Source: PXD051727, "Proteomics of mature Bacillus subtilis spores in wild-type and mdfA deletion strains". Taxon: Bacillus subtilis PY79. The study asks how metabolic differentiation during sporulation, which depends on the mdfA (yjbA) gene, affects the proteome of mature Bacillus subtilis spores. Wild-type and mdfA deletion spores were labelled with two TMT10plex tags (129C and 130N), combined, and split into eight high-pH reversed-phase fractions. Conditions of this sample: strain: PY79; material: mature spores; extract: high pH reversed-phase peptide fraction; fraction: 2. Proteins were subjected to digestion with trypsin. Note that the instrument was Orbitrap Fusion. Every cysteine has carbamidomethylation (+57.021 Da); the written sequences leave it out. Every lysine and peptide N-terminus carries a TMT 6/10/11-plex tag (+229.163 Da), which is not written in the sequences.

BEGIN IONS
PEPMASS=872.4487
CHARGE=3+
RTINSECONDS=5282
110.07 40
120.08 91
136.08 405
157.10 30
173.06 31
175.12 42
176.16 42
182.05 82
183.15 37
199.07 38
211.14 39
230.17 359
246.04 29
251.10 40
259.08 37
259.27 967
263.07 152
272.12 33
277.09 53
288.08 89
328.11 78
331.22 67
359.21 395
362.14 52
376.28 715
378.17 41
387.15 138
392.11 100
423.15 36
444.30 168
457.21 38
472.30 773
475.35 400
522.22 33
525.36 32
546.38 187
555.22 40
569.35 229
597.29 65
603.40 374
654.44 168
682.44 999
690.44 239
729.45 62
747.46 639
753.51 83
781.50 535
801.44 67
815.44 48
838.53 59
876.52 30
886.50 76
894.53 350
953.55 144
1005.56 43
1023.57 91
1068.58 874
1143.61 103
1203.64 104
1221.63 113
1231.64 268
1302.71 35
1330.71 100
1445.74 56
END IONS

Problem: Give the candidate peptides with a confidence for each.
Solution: EIPIVGDDYVDM[+15.9949]EFGSGAVK, probability 99%

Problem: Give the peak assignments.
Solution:
b4	682.44
b8	1068.58
b2	472.30
y1	376.28
y6	747.46
b5	781.50
Y immonium	136.08
y2	475.35
b1	359.21
y4	603.40
tag ion	230.17
y7	894.53
b9	1231.64
y5	690.44
b3	569.35
y3	546.38
a4	654.44
a2	444.30
internal DM[+15.9949]	263.07
b7	953.55
internal VGDD	387.15
y10-CH4SO	1221.63
a9	1203.64
internal DM[+15.9949]E	392.11
b10	1330.71
y8	1023.57
F immonium	120.08
internal GDD	288.08
a5	753.51
a1	331.22
internal PIVGDD	597.29
y6-H2O	729.45
b6	838.53
b11	1445.74
internal M[+15.9949]E	277.09
internal VDM[+15.9949]	362.14
y8-H2O	1005.56
internal DYV	378.17
internal IP	211.14
internal IP-CO	183.15
internal M[+15.9949]E-H2O	259.08
a10	1302.71
internal VGD	272.12
internal GD	173.06
internal VG	157.10
y7-H2O	876.52

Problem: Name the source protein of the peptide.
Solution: Valine--tRNA ligase (valS, Q05873), residues 258 to 277.

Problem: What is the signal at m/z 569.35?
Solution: m/z 569.35 is due to b3, that is, the first 3 residues (EIP), charge 1+.